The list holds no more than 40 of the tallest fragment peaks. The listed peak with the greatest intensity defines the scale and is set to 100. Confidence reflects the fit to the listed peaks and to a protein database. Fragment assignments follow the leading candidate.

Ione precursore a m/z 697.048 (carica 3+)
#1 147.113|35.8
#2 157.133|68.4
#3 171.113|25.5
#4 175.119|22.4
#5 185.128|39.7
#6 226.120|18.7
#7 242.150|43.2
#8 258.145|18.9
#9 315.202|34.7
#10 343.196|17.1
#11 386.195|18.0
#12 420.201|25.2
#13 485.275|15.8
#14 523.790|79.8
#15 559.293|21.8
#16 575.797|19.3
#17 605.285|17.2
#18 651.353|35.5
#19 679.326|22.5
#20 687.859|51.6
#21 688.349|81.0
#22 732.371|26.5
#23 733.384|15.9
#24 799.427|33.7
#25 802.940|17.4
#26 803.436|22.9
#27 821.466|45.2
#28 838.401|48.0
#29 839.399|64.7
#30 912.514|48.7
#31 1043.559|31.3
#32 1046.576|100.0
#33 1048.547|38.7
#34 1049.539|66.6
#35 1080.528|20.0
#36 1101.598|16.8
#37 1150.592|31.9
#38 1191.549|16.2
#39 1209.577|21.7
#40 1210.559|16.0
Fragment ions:
y1 +K	147.113
y3 +PA	315.202
y6 +HQA	651.353
y8 +GL	821.466
y10 +PQ	1046.576
y10^2+	523.790
y15^2+	802.940
b2 +VA	171.113
b3 +S	258.145
b5 +QV	485.275
b8 +KGE	799.427
b9 +I	912.514
b10 +M	1043.559
y15^2+ iso1	803.436
Candidate: VASQVKGEIMPQGLHQAPAK
Est. probability: 99%
Could also be: nothing close
Modified residues: none
Monoisotopic mass: 2088.1150 Da
Intensity explained: 39%
Cleavages seen: 10 of 19
Protein match: 60S ribosomal protein L13 (100116342, K7IV97)
Location: 144-163
Observed mass: 2088.122 Da
Order taken from the database: V1-A2, Q4-V5, K6-E8, P11-Q12, G13-L14, H15-A17, P18-A19

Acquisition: Sample organism: Nasonia vitripennis. Protease: trypsin. Mass spectrometer: Q Exactive HF.